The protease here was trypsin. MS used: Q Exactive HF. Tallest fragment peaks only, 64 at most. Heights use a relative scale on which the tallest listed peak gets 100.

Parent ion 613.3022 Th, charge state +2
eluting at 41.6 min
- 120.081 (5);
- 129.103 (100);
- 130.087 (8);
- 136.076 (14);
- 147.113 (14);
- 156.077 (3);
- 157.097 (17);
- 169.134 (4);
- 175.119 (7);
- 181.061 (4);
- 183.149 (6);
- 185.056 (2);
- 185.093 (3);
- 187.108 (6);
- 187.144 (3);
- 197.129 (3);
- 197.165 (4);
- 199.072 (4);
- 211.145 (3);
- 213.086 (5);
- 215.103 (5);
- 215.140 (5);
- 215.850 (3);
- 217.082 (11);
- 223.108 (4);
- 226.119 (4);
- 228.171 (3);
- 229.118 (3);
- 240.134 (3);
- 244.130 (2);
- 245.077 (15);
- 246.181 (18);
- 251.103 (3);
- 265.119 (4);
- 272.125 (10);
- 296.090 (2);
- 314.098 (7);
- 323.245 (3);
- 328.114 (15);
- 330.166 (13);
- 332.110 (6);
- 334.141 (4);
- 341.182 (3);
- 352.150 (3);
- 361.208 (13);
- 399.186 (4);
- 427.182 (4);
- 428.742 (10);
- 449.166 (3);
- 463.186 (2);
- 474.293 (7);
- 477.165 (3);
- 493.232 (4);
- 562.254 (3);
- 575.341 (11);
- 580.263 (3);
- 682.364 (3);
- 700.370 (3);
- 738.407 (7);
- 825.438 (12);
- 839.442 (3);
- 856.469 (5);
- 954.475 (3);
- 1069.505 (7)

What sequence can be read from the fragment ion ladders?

The precursor at m/z 613.3022, charge 2+, has a neutral mass of 1224.590 Da.

Take water plus a proton (19.018) as the start and read the y series from the C-terminus:
y1 147.113: +128.095 = K
y2 246.181: +99.068 = V
y3 361.208: +115.027 = D
y4 474.293: +113.085 = L/I
y5 575.341: +101.048 = T
y6 738.407: +163.066 = Y
y7 825.438: +87.031 = S
y8 954.475: +129.037 = E
y9 1069.505: +115.030 = D
Spacing between the final y ion and MH+: 156.09 = tentatively R, or G + V, order unknown

b series read N-terminus first; origin at a proton (1.007):
b ion 157.097: +156.090 = tentatively R, or G + V, order unknown
b ion 272.125: +115.028 = D

Reading, N- to C-terminus: {156.090}DESYTLDVK (unresolved stretches are given as masses). L is written for L/I.

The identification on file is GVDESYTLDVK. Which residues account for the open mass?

GV accounts for the 156.090 gap (calc. 156.090).
Peptide mass: 1224.587 Da (calculated).

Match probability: 99%
Assigned peaks: a2 129.103; y1-NH3 130.087; imm. Y 136.076; y1 147.113; b2 157.097; int(VD-CO) 187.108; int(TL-CO) 187.144; int(TL-H2O) 197.129; int(ES-H2O) 199.072; int(VD) 215.103; int(TL) 215.140; int(ES) 217.082; int(SY-CO) 223.108; y2-H2O 228.171; int(LD) 229.118; a3 244.130; int(DE) 245.077; y2 246.181; int(SY) 251.103; int(YT) 265.119; b3 272.125; int(DES-H2O) 314.098; int(TLD) 330.166; int(DES) 332.110; int(SYT-H2O) 334.141; int(SYT) 352.150; y3 361.208; y4 474.293; int(YTLD) 493.232; y5 575.341; y6 738.407; y7 825.438; y8 954.475; y9 1069.505